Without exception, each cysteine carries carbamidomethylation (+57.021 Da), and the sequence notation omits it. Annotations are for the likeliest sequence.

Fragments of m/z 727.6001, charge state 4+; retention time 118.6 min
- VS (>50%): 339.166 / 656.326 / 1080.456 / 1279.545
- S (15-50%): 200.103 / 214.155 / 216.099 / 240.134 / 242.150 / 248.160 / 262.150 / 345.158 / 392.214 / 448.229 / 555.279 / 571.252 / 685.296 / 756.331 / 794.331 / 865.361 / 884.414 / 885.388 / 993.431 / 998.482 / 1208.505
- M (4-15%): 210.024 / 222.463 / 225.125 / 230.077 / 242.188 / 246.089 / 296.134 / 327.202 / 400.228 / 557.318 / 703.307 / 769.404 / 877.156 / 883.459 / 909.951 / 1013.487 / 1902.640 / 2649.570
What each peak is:
m/z 248.160: y2
m/z 392.214: y4
m/z 555.279: y5
m/z 656.326: y6
m/z 769.404: y7
m/z 883.459: y8
m/z 998.482: y9
m/z 345.158: b4
m/z 557.318: b6
m/z 246.089: int(GMG)
Candidate sequences:
* VGMGVLKLDSDKYEDQMDNITYGSTK, probability 0.90
Elemental formula: C124H199N31O45S2; Monoisotopic mass: 2906.3678 Da; Mass error: +1.2 ppm; Share of listed intensity explained: 27%; From protein: Uncharacterized protein (LtaPh_2706400, A0A640KK59); Species: Leishmania tarentolae; Precursor neutral mass: 2906.371 Da

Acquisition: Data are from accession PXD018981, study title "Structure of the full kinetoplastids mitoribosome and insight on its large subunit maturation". Species in the dataset: Leishmania tarentolae and Trypanosoma cruzi cruzi. The sample was digested using trypsin. Spectrometer: Q Exactive.